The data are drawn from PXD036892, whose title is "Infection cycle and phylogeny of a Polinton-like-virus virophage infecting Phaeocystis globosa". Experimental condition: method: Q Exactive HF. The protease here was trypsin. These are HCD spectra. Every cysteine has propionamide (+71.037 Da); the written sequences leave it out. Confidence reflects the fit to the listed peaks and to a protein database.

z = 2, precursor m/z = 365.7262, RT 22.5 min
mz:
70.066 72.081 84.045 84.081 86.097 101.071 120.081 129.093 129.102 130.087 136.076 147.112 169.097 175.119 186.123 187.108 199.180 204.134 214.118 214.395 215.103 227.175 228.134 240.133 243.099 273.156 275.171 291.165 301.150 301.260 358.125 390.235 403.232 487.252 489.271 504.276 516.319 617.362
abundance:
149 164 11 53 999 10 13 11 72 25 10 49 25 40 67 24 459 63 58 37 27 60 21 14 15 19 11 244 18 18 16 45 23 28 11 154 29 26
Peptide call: LINVSGK - 0.99
Molecular formula: C32H59N9O10
Theoretical neutral mass: 729.4385 Da
Explained intensity: 85%
Residues the ladder does not order: none
Labelled peaks: 72.081: Imm-V | 84.081: Imm-K-NH3 | 86.097: Imm-L/I | 129.102: y1-H2O | 130.087: y1-NH3 | 147.112: y1 | 186.123: y2-H2O | 187.108: y2-NH3 | 199.180: a2 | 204.134: y2 | 214.118: NV internal | 227.175: b2 | 228.134: IN internal | 273.156: y3-H2O | 291.165: y3 | 301.150: NVS internal | 390.235: y4 | 487.252: y5-NH3 | 504.276: y5 | 617.362: y6